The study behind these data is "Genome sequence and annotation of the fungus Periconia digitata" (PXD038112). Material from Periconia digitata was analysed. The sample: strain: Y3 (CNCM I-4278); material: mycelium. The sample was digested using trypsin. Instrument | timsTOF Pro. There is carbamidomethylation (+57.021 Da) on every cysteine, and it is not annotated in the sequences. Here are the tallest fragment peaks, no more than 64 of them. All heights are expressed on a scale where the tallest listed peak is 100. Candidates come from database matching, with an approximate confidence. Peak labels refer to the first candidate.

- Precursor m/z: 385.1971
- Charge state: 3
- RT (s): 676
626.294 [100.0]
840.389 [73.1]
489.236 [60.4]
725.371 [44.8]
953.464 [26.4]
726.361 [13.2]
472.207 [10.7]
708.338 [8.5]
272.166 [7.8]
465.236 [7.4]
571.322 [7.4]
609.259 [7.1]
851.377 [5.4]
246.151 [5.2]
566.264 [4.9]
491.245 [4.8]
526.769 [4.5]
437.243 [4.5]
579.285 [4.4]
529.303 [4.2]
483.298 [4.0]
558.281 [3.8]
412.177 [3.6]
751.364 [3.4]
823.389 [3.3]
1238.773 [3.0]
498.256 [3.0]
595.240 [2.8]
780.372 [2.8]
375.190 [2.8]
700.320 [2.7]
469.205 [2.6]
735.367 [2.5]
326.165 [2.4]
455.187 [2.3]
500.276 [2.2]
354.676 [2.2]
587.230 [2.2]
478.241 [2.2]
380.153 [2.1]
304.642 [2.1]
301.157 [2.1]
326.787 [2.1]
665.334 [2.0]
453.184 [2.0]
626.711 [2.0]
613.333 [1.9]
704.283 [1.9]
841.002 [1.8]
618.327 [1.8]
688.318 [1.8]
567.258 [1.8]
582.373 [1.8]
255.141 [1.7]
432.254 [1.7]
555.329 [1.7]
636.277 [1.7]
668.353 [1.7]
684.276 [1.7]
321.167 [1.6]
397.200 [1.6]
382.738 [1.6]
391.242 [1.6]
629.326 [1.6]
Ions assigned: y2 246.151; y3 375.190; y4 489.236; y5 626.294; y6 725.371; y7 840.389; y8 953.464; y9²⁺ 526.769; y4-NH3 472.207; y5-NH3 609.259; y5-H2O²⁺ 304.642; y6-NH3 708.338; y6-NH3²⁺ 354.676; y7-NH3²⁺ 412.177
Putative IDs:
1. TVLDVHNEAR: 99%
Elemental formula: C48H80N16O17
Share of listed intensity explained: 70%
Backbone bonds with an ion: 8 of 9
Protein match: RRM domain-containing protein (PDIGIT_LOCUS13774, A0A9W4XR55)
Residues: 204-213
Taxon: Periconia digitata
Neutral mass: 1152.569 Da